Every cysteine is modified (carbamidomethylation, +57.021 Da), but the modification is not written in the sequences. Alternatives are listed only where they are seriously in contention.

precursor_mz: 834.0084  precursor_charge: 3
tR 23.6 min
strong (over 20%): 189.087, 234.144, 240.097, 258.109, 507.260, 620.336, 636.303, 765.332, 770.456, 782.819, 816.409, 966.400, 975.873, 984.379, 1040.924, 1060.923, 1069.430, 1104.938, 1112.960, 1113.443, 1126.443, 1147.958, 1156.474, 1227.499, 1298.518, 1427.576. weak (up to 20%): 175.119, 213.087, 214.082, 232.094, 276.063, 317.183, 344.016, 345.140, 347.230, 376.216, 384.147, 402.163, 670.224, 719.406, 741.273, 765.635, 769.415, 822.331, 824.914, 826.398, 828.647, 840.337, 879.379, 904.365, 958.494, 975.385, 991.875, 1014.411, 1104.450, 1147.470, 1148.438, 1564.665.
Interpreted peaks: 234.144 [y2 +SK]; 347.230 [y3 +I]; 507.260 [y4 +C]; 636.303 [y5 +E]; 765.332 [y6 +E]; 879.379 [y7 +N]; 1126.443 [y9 +CS]; 1227.499 [y10 +T]; 1298.518 [y11 +A]; 1427.576 [y12 +E]; 1564.665 [y13 +H]; 782.819 [y13²⁺]; 904.365 [y15²⁺ +NE]; 984.379 [y16²⁺ +C]; 1040.924 [y17²⁺ +I]; 1069.430 [y18²⁺ +G]; 1112.960 [y19²⁺ +S]; 1156.474 [y20²⁺ +S]; 189.087 [b2 +ST]; 975.385 [y16-H2O²⁺]; 975.873 [y16-NH3²⁺]; 1060.923 [y18-NH3²⁺]; 1104.450 [y19-NH3²⁺]; 1147.470 [y20-H2O²⁺]; 1147.958 [y20-NH3²⁺]; 258.109 [b3-H2O]; 345.140 [b4-H2O]; 402.163 [b5-H2O]; 214.082 [SSG-H2O internal]; 232.094 [SSG internal]
Candidates, best first:
1. STSSGICNEHEATCSNEECISK (prob. 0.99)
Mods: only the fixed ones
Chemical formula: C95H154N30O43S3
Mass error: +3.4 ppm
Matched intensity: 67%
Backbone bonds with an ion: 17 of 21
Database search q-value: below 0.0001
Neutral mass: 2499.003 Da

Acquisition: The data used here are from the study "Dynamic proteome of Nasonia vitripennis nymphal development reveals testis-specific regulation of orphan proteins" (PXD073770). In terms of species, the sample is from Nasonia vitripennis. The protease here was trypsin. Mass spectrometer used: Q Exactive HF.